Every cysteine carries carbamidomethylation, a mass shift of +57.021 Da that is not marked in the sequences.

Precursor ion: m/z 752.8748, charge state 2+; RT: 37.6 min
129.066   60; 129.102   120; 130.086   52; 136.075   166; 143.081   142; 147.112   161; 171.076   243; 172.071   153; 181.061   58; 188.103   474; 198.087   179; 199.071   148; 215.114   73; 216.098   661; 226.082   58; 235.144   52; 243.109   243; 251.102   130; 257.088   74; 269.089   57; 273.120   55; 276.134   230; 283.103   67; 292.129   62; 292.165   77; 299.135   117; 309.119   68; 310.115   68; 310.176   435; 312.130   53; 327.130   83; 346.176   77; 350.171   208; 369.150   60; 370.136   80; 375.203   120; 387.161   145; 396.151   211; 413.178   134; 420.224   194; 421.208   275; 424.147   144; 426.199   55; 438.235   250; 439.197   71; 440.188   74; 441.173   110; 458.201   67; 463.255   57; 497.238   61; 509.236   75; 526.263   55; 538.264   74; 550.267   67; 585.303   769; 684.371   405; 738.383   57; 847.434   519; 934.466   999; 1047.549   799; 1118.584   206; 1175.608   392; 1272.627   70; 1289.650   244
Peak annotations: 147.11 = y1 +K | 310.18 = y2 +Y | 438.24 = y3 +Q | 585.30 = y4 +F | 684.37 = y5 +V | 847.43 = y6 +Y | 934.47 = y7 +S | 1047.55 = y8 +L | 1118.58 = y9 +A | 1175.61 = y10 +G | 1289.65 = y11 +N | 216.10 = b2 +NT | 387.16 = b4 +NG | 458.20 = b5 +A | 129.10 = y1-H2O | 130.09 = y1-NH3 | 292.17 = y2-H2O | 420.22 = y3-H2O | 421.21 = y3-NH3 | 1272.63 = y11-NH3 | 198.09 = b2-H2O | 199.07 = b2-NH3 | 312.13 = b3-H2O | 369.15 = b4-H2O | 370.14 = b4-NH3 | 440.19 = b5-H2O | 441.17 = b5-NH3 | 188.10 = a2 | 129.07 = internal GA | 172.07 = internal NG | 243.11 = internal NGA | 251.10 = internal SY | 273.12 = internal TNG | 276.13 = internal FQ | 292.13 = internal QY | 350.17 = internal SYV | 375.20 = internal VFQ | 439.20 = internal FQY | 463.26 = internal LSYV | 497.24 = internal SYVF | 538.26 = internal YVFQ | 136.08 = immonium Y
Candidates, best first: {"NTNGALSYVFQYK": 0.99}
Share of listed intensity explained: 83%
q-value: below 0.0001
Measured neutral mass: 1503.735 Da

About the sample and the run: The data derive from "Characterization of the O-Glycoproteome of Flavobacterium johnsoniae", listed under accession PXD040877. The origin of the sample is Flavobacterium johnsoniae UW101. Experimental condition: strain: UW101; extract: SDS-PAGE gel bands, trypsin digest. The sample was digested using trypsin. Analysis was carried out on Orbitrap Fusion Lumos.